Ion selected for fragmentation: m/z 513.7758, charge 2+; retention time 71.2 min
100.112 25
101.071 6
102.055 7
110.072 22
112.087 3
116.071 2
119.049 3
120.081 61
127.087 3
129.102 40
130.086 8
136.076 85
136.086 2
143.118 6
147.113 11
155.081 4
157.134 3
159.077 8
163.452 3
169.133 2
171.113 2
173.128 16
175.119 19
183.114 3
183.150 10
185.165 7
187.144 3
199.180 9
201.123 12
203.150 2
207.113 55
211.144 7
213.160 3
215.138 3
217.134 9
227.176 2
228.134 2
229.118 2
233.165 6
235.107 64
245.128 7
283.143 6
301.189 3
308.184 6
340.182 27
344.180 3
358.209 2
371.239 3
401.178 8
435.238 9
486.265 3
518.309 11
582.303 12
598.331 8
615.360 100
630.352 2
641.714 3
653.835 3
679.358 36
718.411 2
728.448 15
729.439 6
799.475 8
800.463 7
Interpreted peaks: 175.12 = y1 | 435.24 = y3 | 582.30 = y4 | 679.36 = y5 | 340.18 = y5²⁺ | 235.11 = b2 | 371.24 = y3-CH4SO | 518.31 = y4-CH4SO | 283.14 = y4-NH3²⁺ | 615.36 = y5-CH4SO | 308.18 = y5-CH4SO²⁺ | 728.45 = y6-CH4SO | 207.11 = a2 | 183.15 = LP-CO internal | 211.14 = LP internal | 217.13 = PF-CO internal | 245.13 = PF internal | 358.21 = LPF internal | 112.09 = imm. R-NH3 | 120.08 = imm. F | 136.08 = imm. Y
Rank 1: YALPFLM(+15.99)R (prob. 99%)
Mods: oxidation on M7
Chemical formula: C49H75N11O11S
Calculated mass: 1025.5368 Da
Precursor mass error: +0.2 ppm
Cleavages seen: 5 of 7
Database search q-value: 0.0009
Source protein: Abhydrolase domain containing 14A (ABHD14A, A0A8D0JBM3)
Location: 181-188
Species: Sus scrofa
Measured neutral mass: 1025.537 Da
Stretches of unproven order: Y1-A2, L6-M7

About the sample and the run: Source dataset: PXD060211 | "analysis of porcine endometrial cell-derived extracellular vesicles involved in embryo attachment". The specimen is from Sus scrofa domesticus. EVs isolated from serum-free conditioned medium of primary endometrial cells; proteins separated by 12.5% SDS-PAGE, in-gel trypsin digestion; nano-RP C18 LC (100 min gradient) on Q Exactive Plus, DDA; emPAI quantification. Sample details: strain: primary endometrial cells; material: extracellular vesicles from cell culture medium; medium: DMEM without fetal bovine serum. Protein cleavage by trypsin.